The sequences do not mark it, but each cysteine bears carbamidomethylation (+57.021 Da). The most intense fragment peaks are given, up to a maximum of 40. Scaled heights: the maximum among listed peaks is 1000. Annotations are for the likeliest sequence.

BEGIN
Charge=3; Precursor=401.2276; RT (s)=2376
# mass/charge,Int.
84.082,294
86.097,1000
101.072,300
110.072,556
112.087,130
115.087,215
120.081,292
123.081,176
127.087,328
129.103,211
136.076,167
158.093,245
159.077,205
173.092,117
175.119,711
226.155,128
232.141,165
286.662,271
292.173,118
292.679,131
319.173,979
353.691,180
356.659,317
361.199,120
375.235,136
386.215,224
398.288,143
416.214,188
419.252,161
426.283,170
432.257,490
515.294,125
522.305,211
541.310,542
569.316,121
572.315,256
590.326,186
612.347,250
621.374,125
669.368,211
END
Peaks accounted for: imm. L/I 86.097; imm. R-17 112.087; b2-17(2+) 127.087; y1-17 158.093; internal-GT 159.077; y1 175.119; y2 232.141; y6-18(2+) 286.662; y3 319.173; a4 398.288; b4 426.283; y4 432.257; y5-18 515.294; b5 541.310; y6-18 572.315; y6 590.326; b6 612.347; b7 669.368
Leading candidate: LRGVDAGTLSGR
Match probability: 99%
Calculated monoisotopic mass: 1200.6575 Da; Mass error: +2.9 ppm; Matched intensity: 59%; Bonds covered: 8 of 11; Precursor neutral mass: 1200.661 Da

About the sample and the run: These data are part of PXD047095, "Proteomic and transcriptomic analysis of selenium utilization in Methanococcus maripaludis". Taxonomy: Methanococcus maripaludis. Experimental condition: strain: JJ (DSM 2067); genome: CP026606; material: cells; medium: McSe medium. Digestion: trypsin. The measurements used Q Exactive as the mass spectrometer and HCD for fragmentation.